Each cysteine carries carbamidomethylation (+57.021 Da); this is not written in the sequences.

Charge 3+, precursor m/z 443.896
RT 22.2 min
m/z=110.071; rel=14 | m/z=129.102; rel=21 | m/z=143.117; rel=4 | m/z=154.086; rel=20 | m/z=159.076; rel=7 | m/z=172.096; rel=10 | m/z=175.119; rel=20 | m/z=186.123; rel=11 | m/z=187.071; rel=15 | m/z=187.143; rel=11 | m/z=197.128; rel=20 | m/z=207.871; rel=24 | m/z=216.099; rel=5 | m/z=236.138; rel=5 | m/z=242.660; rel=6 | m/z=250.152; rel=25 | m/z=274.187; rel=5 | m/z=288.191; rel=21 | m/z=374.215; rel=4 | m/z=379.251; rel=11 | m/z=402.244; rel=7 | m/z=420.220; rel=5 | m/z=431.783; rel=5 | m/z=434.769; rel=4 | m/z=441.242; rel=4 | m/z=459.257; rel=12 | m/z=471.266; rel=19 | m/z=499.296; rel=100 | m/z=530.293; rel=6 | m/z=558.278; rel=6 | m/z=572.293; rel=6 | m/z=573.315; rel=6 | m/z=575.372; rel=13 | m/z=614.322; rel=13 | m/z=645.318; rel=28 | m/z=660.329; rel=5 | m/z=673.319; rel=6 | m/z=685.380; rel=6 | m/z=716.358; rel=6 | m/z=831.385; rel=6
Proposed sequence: KAGTTADADPQVR
Certainty: 99%
PTMs: none
Elemental formula: C54H92N18O21
Theoretical neutral mass: 1328.6684 Da
Bond coverage: 8 of 12
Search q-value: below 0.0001
Protein: Citramalate synthase (RAM_08620, A0A9R0U727)
Residues: 91-103
Measured neutral mass: 1328.666 Da
Labelled peaks: 159.076: GT internal, 175.119: y1, 187.071: AD internal, 250.152: y4 2+, 274.187: y2, 402.244: y3, 441.242: b5-H2O, 459.257: b5, 499.296: y4, 530.293: b6, 614.322: y5, 645.318: b7, 716.358: b8, 831.385: b9

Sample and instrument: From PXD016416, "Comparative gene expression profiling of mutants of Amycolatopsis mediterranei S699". The sample originates from Amycolatopsis mediterranei S699. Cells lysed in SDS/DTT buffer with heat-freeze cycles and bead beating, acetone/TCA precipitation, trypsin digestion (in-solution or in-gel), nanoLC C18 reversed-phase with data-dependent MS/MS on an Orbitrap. The peptides come from proteins digested with trypsin. What were the spectra measured on? Q Exactive.